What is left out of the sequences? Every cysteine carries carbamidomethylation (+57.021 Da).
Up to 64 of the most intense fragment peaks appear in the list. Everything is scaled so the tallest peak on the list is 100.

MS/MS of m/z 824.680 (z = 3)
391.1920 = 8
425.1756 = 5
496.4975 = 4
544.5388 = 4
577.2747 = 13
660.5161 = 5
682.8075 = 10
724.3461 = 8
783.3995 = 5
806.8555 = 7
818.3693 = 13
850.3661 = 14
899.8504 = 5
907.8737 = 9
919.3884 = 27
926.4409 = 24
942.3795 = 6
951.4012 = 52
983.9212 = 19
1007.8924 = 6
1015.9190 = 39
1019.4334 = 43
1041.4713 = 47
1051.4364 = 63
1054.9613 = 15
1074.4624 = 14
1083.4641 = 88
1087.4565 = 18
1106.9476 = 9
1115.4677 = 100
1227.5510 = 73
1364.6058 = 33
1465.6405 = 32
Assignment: NQGAAESDSM[Oxidation]THWDTTFWSER [secure]
Modifications: oxidation on M10; Chemical formula: C104H146N30O39S; Calculated monoisotopic mass: 2471.0084 Da; Share of listed intensity explained: 87%; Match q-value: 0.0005; Precursor neutral mass: 2471.018 Da; Order not shown by the fragments: N1-Q2, G3-A4, S19-R21
Annotation:
391.1920: y_3
577.2747: y_4
724.3461: y_5
926.4409: y_7
1041.4713: y_8
1227.5510: y_9
1364.6058: y_10
682.8075: y_10++
1465.6405: y_11
806.8555: y_12++
850.3661: y_13++
907.8737: y_14++
951.4012: y_15++
1015.9190: y_16++
1051.4364: y_17++
1115.4677: y_19++
818.3693: y_13-CH4SO++
942.3795: y_15-H2O++
983.9212: y_16-CH4SO++
1019.4334: y_17-CH4SO++
1083.4641: y_19-CH4SO++
1106.9476: y_19-NH3++
425.1756: b_5-NH3

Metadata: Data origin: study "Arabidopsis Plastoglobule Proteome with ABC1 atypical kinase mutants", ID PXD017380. The sample was taken from Arabidopsis thaliana. Conditions of this sample: strain: Col-0; time: 2.5 weeks growth; medium: soil, 16 hour photoperiod. Proteins were proteolysed with trypsin. Note that the instrument was Q Exactive.